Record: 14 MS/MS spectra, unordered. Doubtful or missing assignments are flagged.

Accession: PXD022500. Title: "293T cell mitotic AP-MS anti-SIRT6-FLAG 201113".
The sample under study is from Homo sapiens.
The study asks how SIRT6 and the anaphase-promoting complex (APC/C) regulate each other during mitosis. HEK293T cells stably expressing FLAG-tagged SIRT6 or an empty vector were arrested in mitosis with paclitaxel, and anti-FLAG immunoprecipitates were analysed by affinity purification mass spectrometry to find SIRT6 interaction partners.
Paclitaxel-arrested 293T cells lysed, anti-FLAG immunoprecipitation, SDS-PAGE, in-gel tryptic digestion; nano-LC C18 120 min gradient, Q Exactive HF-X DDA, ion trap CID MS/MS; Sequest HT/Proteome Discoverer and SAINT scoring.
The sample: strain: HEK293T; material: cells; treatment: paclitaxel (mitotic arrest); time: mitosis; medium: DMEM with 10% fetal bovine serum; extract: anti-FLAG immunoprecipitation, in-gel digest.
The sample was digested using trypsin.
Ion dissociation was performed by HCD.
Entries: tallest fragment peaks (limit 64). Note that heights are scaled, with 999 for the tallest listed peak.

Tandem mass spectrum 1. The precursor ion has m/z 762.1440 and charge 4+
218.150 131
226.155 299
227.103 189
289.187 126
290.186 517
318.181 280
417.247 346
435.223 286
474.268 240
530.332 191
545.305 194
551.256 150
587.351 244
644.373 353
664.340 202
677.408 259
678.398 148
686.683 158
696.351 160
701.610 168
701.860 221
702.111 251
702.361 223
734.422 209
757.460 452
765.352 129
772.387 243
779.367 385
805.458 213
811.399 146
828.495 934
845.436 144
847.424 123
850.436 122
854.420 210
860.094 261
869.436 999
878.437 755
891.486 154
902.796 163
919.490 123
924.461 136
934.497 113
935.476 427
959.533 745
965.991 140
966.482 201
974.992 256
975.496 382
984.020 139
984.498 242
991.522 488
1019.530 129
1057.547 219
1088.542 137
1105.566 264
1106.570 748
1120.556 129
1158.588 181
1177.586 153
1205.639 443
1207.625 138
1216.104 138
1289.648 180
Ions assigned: [(417.247, "y3"), (545.305, "y4"), (644.373, "y5"), (701.610, "y24^4"), (701.860, "y24^4 13C"), (702.111, "y24^4 13C2"), (702.361, "y24^4 13C3"), (757.460, "y6"), (828.495, "y7"), (860.094, "y22^3"), (902.796, "y23^3"), (919.490, "y16^2"), (924.461, "b17^2"), (959.533, "y8"), (965.991, "b18-H2O^2"), (966.482, "b18-NH3^2"), (974.992, "b18^2"), (975.496, "y17-NH3^2"), (984.020, "y17^2"), (1057.547, "y18^2"), (1158.588, "y20^2"), (1216.104, "y21^2"), (1289.648, "y22^2")]
Top candidate: GLAPKFDTTFESARPTQTHMALVQLER at M+1 (confidence 90%)

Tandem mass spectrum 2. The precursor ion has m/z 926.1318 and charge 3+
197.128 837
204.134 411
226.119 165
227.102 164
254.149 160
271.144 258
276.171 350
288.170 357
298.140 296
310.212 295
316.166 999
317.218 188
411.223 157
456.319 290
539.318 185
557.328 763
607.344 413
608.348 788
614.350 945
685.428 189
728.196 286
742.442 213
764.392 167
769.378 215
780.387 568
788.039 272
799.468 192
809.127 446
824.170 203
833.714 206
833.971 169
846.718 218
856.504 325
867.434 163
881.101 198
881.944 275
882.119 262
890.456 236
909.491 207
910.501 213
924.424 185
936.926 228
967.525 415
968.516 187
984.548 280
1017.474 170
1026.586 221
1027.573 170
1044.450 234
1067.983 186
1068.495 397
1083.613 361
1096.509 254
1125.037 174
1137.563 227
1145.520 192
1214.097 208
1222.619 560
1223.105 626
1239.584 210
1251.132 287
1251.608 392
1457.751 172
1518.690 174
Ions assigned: none
Top candidate: no reliable match

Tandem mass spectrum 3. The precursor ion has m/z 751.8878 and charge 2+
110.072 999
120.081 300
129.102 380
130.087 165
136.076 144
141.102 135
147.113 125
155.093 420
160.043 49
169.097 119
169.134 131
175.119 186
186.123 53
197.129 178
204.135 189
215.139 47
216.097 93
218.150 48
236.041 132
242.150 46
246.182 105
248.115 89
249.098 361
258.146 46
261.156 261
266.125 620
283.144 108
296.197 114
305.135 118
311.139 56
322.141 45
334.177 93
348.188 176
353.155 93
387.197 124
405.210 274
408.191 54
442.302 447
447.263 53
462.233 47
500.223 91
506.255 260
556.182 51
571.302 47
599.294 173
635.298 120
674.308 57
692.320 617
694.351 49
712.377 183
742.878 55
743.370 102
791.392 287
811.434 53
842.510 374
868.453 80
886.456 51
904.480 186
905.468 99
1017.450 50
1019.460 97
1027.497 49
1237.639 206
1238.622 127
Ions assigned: none
Top candidate: unknown

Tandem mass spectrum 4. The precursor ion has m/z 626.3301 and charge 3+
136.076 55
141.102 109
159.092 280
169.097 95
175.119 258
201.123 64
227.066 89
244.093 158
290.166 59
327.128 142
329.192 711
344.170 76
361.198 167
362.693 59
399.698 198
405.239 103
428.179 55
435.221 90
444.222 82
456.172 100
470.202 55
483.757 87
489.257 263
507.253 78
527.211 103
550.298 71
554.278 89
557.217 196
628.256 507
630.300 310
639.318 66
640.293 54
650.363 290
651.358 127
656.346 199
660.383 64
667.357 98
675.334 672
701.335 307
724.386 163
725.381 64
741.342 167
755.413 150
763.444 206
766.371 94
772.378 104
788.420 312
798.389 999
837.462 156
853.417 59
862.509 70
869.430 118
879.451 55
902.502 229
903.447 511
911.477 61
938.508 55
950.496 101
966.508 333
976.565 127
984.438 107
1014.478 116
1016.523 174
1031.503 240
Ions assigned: [(159.092, "W immonium"), (175.119, "y1"), (329.192, "y3"), (362.693, "b6^2"), (399.698, "y7^2"), (444.222, "y4"), (470.202, "internal PAWD"), (483.757, "b8^2"), (554.278, "b4"), (630.300, "y5"), (660.383, "b6-CH4SO"), (667.357, "b5"), (701.335, "y6"), (724.386, "b6"), (798.389, "y7"), (837.462, "b7"), (911.477, "y8"), (938.508, "a8"), (966.508, "b8")]
Top candidate: [+27.9949]-LM[+15.9949]KHLGLEIPAWDGPR (confidence 65%) or [+27.9949]-LMKH[+15.9949]LGLEIPAWDGPR (confidence 10%) or LM[+15.9949]K[+27.9949]HLGLEIPAWDGPR (confidence 5%) or something else (confidence 20%)

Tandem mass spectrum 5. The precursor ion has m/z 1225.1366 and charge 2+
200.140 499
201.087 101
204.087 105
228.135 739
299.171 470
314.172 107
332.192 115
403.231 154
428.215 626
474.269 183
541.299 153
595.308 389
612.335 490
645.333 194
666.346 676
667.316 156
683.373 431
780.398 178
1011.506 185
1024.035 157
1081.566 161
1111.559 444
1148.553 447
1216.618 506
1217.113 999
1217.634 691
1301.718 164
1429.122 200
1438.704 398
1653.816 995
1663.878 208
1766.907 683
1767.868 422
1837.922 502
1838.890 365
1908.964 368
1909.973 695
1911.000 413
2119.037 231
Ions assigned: [(200.140, "a2"), (201.087, "internal AE"), (228.135, "b2"), (299.171, "b3"), (314.172, "internal IAE"), (332.192, "y3"), (403.231, "y4"), (428.215, "b4"), (474.269, "y5"), (541.299, "b5"), (595.308, "b6-NH3"), (612.335, "b6"), (645.333, "y7"), (666.346, "b7-NH3"), (683.373, "b7"), (1111.559, "y22^2"), (1148.553, "b11"), (1216.618, "p-NH3^2"), (1217.113, "p-NH3^2 13C"), (1301.718, "y13"), (1438.704, "y14"), (1653.816, "y16"), (1766.907, "y17"), (1837.922, "y18"), (1908.964, "y19"), (1909.973, "y19 13C")]
Top candidate: NIAELAALSQDELTSILGNAANAK with a sodium ion in place of a proton (+21.982 Da); the site is not settled (confidence 90%)

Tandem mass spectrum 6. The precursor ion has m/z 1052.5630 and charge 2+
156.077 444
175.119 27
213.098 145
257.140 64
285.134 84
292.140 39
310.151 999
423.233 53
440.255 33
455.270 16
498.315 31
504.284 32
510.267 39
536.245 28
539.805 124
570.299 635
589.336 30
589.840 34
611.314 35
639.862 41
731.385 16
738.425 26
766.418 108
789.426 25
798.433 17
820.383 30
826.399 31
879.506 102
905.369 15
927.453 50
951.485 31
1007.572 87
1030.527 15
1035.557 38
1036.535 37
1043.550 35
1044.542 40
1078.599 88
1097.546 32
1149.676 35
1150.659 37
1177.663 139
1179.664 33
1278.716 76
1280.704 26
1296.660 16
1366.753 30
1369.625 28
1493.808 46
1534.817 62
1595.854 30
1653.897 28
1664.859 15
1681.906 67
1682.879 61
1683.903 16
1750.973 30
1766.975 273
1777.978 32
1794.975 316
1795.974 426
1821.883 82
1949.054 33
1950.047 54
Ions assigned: [(156.077, "y1"), (213.098, "y2"), (292.140, "y3-H2O"), (310.151, "y3"), (423.233, "y4"), (455.270, "b3"), (510.267, "y5"), (539.805, "b9^2"), (570.299, "b4"), (589.336, "b10^2"), (589.840, "b10^2 13C"), (611.314, "y6"), (639.862, "b11^2"), (738.425, "a6"), (766.418, "b6"), (789.426, "b14-NH3^2"), (826.399, "y8"), (879.506, "b7"), (927.453, "y9"), (1007.572, "b8"), (1043.550, "p-H2O^2"), (1078.599, "b9"), (1097.546, "y11"), (1149.676, "a10"), (1177.663, "b10"), (1278.716, "b11"), (1493.808, "b13"), (1534.817, "y15"), (1653.897, "a15"), (1664.859, "b15-NH3"), (1681.906, "b15"), (1766.975, "a16"), (1794.975, "b16"), (1795.974, "b16 13C"), (1949.054, "b18"), (1950.047, "b18 13C")]
Top candidate: [+57.0215]-RIQDPVLQAVTSQTSLPGH (confidence 50%) or something else (confidence 50%)

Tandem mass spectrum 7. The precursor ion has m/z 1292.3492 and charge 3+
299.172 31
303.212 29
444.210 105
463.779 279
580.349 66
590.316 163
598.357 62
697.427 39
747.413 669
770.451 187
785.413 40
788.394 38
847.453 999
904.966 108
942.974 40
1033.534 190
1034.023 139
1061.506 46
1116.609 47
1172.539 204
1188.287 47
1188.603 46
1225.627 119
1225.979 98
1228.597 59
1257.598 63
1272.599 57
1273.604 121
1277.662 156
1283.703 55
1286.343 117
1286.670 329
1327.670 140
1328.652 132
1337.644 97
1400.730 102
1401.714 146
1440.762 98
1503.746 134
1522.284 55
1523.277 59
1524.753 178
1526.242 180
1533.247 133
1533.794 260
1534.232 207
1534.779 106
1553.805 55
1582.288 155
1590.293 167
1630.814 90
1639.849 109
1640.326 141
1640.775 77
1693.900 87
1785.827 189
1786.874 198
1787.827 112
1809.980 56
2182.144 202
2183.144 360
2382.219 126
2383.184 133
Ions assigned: [(299.172, "internal LGQ"), (463.779, "y8^2"), (580.349, "b6-H2O"), (598.357, "b6"), (697.427, "b7"), (747.413, "y15^2"), (770.451, "y7"), (847.453, "y17^2"), (904.966, "y18^2"), (1033.534, "y20^2"), (1286.343, "p-H2O^3"), (1286.670, "p-NH3^3"), (1524.753, "y29-NH3^2"), (1533.247, "y29^2"), (1630.814, "y31-NH3^2"), (1693.900, "y17"), (1809.980, "b17"), (2182.144, "b20"), (2183.144, "b20 13C"), (2382.219, "b22")]
Top candidate: TVLGQVVLPGEELLLPEQEDAEGPGGAVERPLSLNAR and a sodium ion in place of a proton (+21.982 Da), position not fixed by the fragments (confidence 40%) or something else (confidence 60%)

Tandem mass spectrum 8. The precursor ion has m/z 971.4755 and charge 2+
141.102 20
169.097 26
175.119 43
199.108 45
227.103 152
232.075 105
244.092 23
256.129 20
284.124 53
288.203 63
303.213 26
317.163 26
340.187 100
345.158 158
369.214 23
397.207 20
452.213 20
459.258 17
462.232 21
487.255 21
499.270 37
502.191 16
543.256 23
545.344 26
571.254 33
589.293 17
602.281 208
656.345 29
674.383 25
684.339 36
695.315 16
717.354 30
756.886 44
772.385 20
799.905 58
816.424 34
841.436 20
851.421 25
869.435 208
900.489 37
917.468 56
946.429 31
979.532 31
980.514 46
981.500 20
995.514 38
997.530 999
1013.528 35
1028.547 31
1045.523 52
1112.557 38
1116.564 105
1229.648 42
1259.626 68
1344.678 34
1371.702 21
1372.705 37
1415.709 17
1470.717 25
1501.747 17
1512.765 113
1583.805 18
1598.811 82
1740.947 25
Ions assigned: [(175.119, "y1"), (244.092, "b3-H2O"), (288.203, "y2"), (589.293, "y4"), (717.354, "y5"), (756.886, "y13^2"), (816.424, "y6"), (917.468, "y7"), (1045.523, "y8"), (1116.564, "y9"), (1229.648, "y10"), (1344.678, "y11"), (1415.709, "y12"), (1512.765, "y13"), (1583.805, "y14")]
Top candidate: SSSPAPADIAQTVQED[+57.0215]LR (confidence 20%) or SSSPAPADIAQTVQE[+57.0215]DLR (confidence 15%) or something else (confidence 65%)

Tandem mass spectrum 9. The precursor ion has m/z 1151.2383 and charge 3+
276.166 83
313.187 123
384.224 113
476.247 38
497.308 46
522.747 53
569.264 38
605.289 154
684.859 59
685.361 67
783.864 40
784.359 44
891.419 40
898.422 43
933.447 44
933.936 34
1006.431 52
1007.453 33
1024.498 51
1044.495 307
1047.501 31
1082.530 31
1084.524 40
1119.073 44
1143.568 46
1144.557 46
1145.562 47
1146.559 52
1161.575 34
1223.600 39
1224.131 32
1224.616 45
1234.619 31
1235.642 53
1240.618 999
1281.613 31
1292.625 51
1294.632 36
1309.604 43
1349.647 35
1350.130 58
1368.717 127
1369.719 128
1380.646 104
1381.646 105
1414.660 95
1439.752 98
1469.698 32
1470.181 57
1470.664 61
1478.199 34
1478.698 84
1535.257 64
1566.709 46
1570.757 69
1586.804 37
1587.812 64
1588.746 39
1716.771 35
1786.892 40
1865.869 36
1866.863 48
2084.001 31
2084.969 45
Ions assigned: [(276.166, "y2"), (313.187, "b3"), (384.224, "b4"), (476.247, "y4"), (497.308, "b5"), (522.747, "y9^2"), (605.289, "y5"), (684.859, "y12^2"), (685.361, "y12^2 13C"), (891.419, "b8"), (1006.431, "b9"), (1044.495, "y9"), (1143.568, "y10"), (1145.562, "p-NH3^3"), (1146.559, "b21-NH3^2"), (1240.618, "y11"), (1281.613, "a12"), (1309.604, "b12"), (1349.647, "y24^2"), (1368.717, "y12"), (1369.719, "y12 13C"), (1380.646, "b13"), (1381.646, "b13 13C"), (1439.752, "y13"), (1469.698, "y26-NH3^2"), (1478.199, "y26^2"), (1478.698, "y26^2 13C"), (1566.709, "b14"), (1586.804, "y14"), (1587.812, "y14 13C"), (1588.746, "b29^2"), (1786.892, "y16"), (1865.869, "b17"), (1866.863, "b17 13C"), (2084.001, "b19")]
Top candidate: LAQALQEDDFGVAWVEAFAKPVPQVDEAETR + a sodium ion in place of a proton (+21.982 Da) (site open) (confidence 90%)

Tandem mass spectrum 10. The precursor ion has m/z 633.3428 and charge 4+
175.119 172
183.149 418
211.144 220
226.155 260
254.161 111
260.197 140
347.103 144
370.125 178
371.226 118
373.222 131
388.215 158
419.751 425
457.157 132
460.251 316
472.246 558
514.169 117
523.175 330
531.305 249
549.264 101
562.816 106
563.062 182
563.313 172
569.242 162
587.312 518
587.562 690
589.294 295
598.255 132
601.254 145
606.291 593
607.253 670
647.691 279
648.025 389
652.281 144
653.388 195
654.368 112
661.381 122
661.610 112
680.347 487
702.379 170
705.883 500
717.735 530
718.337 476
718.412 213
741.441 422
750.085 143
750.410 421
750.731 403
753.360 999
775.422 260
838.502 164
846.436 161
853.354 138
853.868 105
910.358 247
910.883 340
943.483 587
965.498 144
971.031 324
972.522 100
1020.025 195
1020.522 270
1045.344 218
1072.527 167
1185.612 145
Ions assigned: [(175.119, "y1"), (371.226, "internal KLE"), (373.222, "y3"), (460.251, "y4"), (472.246, "y8^2"), (587.312, "y20^4"), (587.562, "y20^4 13C"), (589.294, "y5"), (648.025, "b17^3"), (680.347, "y17^3"), (705.883, "y12^2"), (718.337, "y6"), (846.436, "y7"), (943.483, "y8"), (971.031, "y17-H3PO4^2"), (1020.025, "y17^2"), (1020.522, "y17^2 13C"), (1072.527, "y9"), (1185.612, "y10")]
Top candidate: ALPPLPRPPT[+79.9663]PKLEPKEESPTR (confidence 85%) or something else (confidence 15%)

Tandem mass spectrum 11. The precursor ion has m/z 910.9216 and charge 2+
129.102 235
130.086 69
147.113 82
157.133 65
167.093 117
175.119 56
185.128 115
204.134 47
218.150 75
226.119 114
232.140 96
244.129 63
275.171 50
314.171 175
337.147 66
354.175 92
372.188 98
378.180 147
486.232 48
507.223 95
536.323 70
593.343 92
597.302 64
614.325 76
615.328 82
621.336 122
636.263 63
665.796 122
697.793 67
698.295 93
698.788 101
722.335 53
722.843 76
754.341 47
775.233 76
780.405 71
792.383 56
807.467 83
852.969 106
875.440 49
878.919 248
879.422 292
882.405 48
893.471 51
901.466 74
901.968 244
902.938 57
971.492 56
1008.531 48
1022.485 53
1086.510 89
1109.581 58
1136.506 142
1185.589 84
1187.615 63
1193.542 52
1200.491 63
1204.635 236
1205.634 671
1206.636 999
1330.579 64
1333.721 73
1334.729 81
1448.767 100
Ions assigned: none
Top candidate: no peptide assigned

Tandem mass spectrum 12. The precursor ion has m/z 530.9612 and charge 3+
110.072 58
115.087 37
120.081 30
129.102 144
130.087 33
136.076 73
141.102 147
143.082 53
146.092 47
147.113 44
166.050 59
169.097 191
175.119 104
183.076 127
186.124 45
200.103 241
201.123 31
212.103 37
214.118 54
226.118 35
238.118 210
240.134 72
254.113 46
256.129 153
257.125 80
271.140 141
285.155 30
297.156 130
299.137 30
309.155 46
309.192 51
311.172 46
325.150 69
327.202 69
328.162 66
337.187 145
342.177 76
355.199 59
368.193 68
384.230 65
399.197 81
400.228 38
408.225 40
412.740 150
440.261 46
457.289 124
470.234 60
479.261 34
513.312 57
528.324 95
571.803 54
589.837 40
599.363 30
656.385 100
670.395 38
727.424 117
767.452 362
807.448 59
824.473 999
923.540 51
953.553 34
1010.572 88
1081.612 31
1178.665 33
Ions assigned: [(115.087, "internal AA-CO"), (141.102, "internal AP-CO"), (143.082, "internal AA"), (169.097, "internal AP"), (175.119, "y1"), (183.076, "b2-NH3"), (200.103, "b2"), (214.118, "internal AAA"), (238.118, "internal PAS-H2O"), (240.134, "internal AAP"), (254.113, "b3-NH3"), (256.129, "internal PAS"), (271.140, "b3"), (297.156, "internal PAQ"), (311.172, "internal AAAP"), (325.150, "b4-NH3"), (342.177, "b4"), (355.199, "internal PASV"), (368.193, "internal PAQA"), (412.740, "y7^2"), (440.261, "y3-NH3"), (457.289, "y3"), (528.324, "y4"), (589.837, "y11^2"), (656.385, "y5"), (727.424, "y6"), (807.448, "y7-NH3"), (824.473, "y7"), (923.540, "y8"), (1010.572, "y9"), (1081.612, "y10"), (1178.665, "y11")]
Top candidate: AQAAAPASVPAQAPK[+57.0215]R (confidence 75%) or something else (confidence 25%)

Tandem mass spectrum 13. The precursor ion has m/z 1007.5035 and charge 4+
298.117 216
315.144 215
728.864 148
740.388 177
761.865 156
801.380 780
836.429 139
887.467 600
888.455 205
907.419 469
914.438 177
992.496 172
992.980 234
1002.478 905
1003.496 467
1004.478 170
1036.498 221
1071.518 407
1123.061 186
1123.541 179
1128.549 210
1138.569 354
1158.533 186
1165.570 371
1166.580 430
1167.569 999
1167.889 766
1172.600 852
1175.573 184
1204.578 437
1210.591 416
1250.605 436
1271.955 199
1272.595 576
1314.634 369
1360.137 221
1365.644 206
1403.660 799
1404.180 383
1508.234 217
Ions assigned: [(728.864, "b13^2"), (801.380, "y13^2"), (887.467, "b8"), (907.419, "y15^2"), (992.496, "y17^2"), (1071.518, "y19^2"), (1138.569, "y32^3"), (1165.570, "y21^2"), (1167.569, "y33^3"), (1204.578, "b24-H2O^2"), (1250.605, "y23^2"), (1314.634, "y25^2")]
Top candidate: LVWQSSSVVFHT[+27.9949]GAGISTASGIPDFRGPHGVWTMEER (confidence 20%) or [+27.9949]-LVWQSSSVVFHTGAGISTASGIPDFRGPHGVWTMEER (confidence 5%) or something else (confidence 75%)

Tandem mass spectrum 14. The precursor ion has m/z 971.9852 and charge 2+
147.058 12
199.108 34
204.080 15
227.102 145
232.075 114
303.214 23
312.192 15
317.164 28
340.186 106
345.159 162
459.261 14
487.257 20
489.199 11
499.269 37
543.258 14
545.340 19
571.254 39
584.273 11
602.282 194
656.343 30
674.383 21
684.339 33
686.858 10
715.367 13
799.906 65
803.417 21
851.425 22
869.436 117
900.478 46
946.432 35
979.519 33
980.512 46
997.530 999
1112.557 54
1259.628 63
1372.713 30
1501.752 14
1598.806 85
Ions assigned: [(147.058, "a1"), (199.108, "internal PE-CO"), (204.080, "a2"), (227.102, "internal PE"), (232.075, "b2"), (303.214, "y2"), (317.164, "a3"), (340.186, "internal LPE"), (345.159, "b3"), (487.257, "internal PEIF"), (499.269, "y8^2"), (543.258, "a5"), (545.340, "y4"), (571.254, "b5"), (602.282, "internal PEIFD"), (656.343, "a6"), (674.383, "y5"), (684.339, "b6"), (686.858, "y11^2"), (799.906, "y13^2"), (803.417, "y6"), (900.478, "y7"), (946.432, "b8"), (979.519, "y8-H2O"), (980.512, "y8-NH3"), (997.530, "y8"), (1112.557, "y9"), (1259.628, "y10"), (1372.713, "y11"), (1501.752, "y12"), (1598.806, "y13")]
Top candidate: C[+71.0371]GLPEIFDPPEELERK (confidence 75%) or something else (confidence 25%)